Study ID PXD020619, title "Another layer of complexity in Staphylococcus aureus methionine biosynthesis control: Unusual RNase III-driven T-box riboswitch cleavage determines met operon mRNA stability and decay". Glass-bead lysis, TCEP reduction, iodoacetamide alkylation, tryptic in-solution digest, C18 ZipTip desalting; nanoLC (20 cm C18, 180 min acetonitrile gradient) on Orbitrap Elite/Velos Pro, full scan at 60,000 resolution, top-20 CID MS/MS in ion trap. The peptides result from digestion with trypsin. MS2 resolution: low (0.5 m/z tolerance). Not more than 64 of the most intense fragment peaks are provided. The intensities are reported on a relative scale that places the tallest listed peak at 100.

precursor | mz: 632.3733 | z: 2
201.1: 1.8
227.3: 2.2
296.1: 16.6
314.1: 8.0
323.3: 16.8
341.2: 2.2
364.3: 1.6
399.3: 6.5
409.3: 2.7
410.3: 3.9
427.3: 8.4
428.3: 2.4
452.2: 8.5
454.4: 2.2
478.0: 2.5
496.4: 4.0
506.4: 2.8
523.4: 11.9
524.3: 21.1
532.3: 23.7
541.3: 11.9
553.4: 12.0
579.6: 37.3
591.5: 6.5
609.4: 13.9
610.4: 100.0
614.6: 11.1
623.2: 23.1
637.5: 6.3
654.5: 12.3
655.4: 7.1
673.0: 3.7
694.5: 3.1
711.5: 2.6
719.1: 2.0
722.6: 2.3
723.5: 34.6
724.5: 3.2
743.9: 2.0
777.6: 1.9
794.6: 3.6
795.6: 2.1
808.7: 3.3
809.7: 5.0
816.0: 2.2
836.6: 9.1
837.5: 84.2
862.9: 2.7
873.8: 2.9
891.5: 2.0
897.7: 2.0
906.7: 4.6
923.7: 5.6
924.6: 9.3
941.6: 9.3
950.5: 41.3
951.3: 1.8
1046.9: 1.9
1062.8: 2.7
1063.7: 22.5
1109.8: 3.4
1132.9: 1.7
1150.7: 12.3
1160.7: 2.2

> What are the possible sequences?
ISLLNIGTEPAK[Label:13C(6)15N(2)]
Confidence: very high
Other candidates: none

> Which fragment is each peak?
323.3 (y3 +PAK[Label:13C(6)15N(2)]), 452.2 (y4 +E), 553.4 (y5 +T), 610.4 (y6 +G), 723.5 (y7 +I), 837.5 (y8 +N), 950.5 (y9 +L), 1063.7 (y10 +L), 532.3 (y10++), 1150.7 (y11 +S), 201.1 (b2 +IS), 314.1 (b3 +L), 427.3 (b4 +L), 541.3 (b5 +N), 654.5 (b6 +I), 711.5 (b7 +G), 941.6 (b9 +TE), 1109.8 (b11 +PA), 296.1 (b3-H2O), 409.3 (b4-H2O), 523.4 (b5-H2O), 524.3 (b5-NH3), 637.5 (b6-NH3), 694.5 (b7-NH3), 794.6 (b8-H2O), 923.7 (b9-H2O), 924.6 (b9-NH3), 399.3 (a4), 623.2 (p-H2O++), 428.3 (b4 M+1), 724.5 (y7 M+1)